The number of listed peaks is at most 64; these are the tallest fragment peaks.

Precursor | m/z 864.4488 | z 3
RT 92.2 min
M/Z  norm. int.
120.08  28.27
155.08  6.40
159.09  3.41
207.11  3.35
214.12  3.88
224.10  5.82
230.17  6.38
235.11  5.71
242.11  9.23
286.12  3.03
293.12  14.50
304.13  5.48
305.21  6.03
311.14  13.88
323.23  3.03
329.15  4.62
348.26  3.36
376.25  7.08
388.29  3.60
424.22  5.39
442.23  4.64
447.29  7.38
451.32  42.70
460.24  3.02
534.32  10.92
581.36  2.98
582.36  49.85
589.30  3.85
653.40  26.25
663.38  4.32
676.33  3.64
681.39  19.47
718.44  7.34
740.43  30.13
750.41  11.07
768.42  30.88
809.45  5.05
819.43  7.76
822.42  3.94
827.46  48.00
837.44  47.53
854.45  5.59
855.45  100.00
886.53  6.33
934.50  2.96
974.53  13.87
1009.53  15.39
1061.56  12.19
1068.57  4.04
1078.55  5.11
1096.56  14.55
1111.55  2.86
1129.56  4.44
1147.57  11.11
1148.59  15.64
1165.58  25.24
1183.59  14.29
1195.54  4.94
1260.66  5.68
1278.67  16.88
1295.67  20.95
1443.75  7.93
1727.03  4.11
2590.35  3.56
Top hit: [TMTpro]-AASFSSPGSSLFSSFSSAMK[TMTpro], high
Modified residues: a TMTpro tag on the N-terminus and a TMTpro tag on K20; Formula: C103[13C]14H181N23[15N]4O36S; Theoretical neutral mass: 2590.3234 Da; Error: +0.4 ppm; Matched intensity: 83%; Bond coverage: 18 of 19; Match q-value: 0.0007; Protein match: Synapsin-3 (Syn3, O70441); Position in protein: 49-68; Organism: Rattus norvegicus; Peptide ends: one end was not made by the enzyme
Assigned peaks: 120.08 (Imm-F), 155.08 (internal-PG), 207.11 (internal-SF-28), 224.10 (internal-SPG-18), 235.11 (internal-SF), 242.11 (internal-SPG), 305.21 (tag ion), 329.15 (internal-SSPG), 348.26 (a_1), 376.25 (b_1), 442.23 (internal-PGSSL), 447.29 (b_2), 451.32 (y_1), 534.32 (b_3), 582.36 (y_2), 589.30 (internal-PGSSLF), 653.40 (y_3), 663.38 (b_4-18), 681.39 (b_4), 740.43 (y_4), 750.41 (b_5-18), 768.42 (b_5), 809.45 (y_5-18), 827.46 (y_5), 837.44 (b_6-18), 855.45 (b_6), 934.50 (b_7-18), 974.53 (y_6), 1009.53 (b_8), 1061.56 (y_7), 1068.57 (a_9), 1078.55 (b_9-18), 1096.56 (b_9), 1148.59 (y_8), 1165.58 (b_10-18), 1183.59 (b_10), 1278.67 (b_11-18), 1295.67 (y_9), 1443.75 (b_12)

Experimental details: The sample derives from Rattus norvegicus. The proteins were cleaved with trypsin. Acquisition instrument: Q Exactive HF.